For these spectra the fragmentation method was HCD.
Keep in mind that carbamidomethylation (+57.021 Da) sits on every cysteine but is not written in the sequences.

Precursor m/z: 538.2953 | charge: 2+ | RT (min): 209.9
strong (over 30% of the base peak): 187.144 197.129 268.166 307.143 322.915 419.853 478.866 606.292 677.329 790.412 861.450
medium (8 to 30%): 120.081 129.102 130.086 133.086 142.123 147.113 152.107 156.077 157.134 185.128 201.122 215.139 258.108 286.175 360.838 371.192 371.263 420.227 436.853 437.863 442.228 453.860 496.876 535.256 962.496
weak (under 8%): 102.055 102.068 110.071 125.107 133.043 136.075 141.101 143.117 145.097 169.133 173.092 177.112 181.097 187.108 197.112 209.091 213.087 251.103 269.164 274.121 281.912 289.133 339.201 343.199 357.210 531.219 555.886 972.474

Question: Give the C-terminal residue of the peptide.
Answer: Residue: lysine (K).

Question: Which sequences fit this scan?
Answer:
#1 LTAIAADLCK | secure, 99%

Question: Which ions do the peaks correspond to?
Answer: y6 at 677.329; y8 at 861.450; b3-H2O at 268.166; b2-H2O at 197.129; a2 at 187.144; y7 at 790.412; y2 at 307.143; y5 at 606.292; b2 at 215.139; int AI-CO at 157.134; y3 at 420.227; b3 at 286.175; int AI at 185.128; y9 at 962.496; y1 at 147.113; y1-H2O at 129.102; y4 at 535.256; int AAD at 258.108; int IAAD at 371.192; y1-NH3 at 130.086; int TA at 173.092; imm. C(cam) at 133.043; int LC at 274.121; y2-H2O at 289.133; int TAIA at 357.210; int TA-CO at 145.097

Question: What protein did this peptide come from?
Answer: Aldehyde dehydrogenase family 3 member A2 (ALDH3A2, P51648), residues 42 to 51.